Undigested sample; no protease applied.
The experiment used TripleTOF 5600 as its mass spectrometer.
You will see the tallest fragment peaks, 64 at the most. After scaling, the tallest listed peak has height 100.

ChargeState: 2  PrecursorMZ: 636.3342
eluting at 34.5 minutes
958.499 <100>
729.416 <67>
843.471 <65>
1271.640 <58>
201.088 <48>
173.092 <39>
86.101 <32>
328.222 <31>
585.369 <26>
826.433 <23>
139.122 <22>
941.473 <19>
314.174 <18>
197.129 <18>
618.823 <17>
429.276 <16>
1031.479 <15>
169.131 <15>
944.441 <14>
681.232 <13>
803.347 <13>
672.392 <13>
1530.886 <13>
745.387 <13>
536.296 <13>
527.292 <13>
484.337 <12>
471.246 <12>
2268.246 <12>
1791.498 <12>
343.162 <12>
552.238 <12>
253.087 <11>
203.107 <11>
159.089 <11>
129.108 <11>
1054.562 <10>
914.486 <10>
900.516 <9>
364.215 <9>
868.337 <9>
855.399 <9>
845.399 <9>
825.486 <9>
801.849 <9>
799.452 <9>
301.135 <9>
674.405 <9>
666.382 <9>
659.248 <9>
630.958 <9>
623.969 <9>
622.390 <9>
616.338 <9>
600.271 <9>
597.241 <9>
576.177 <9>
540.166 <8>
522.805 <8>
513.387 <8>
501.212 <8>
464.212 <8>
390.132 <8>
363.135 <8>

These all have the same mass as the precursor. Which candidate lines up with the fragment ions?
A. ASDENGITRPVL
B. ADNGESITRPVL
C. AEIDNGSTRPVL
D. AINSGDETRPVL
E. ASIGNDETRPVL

Candidate C: AEIDNGSTRPVL. Per candidate, the matched b and y ions number 3 for A, 3 for B, 11 for C, 3 for D and 3 for E.

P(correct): 99%
Ion assignments: 958.499: y(9) | 729.416: y(7) | 843.471: y(8) | 201.088: b(2) | 173.092: a(2) | 328.222: y(3) | 585.369: y(5) | 826.433: y(8)-NH3 | 941.473: y(9)-NH3 | 314.174: b(3) | 197.129: int(PV) | 944.441: b(9) | 672.392: y(6) | 536.296: y(10)++ | 527.292: y(10)-H2O++ | 471.246: y(9)-NH3++ | 343.162: int(IDN) | 1054.562: y(10)-NH3 | 600.271: b(6) | 464.212: b(9)-NH3++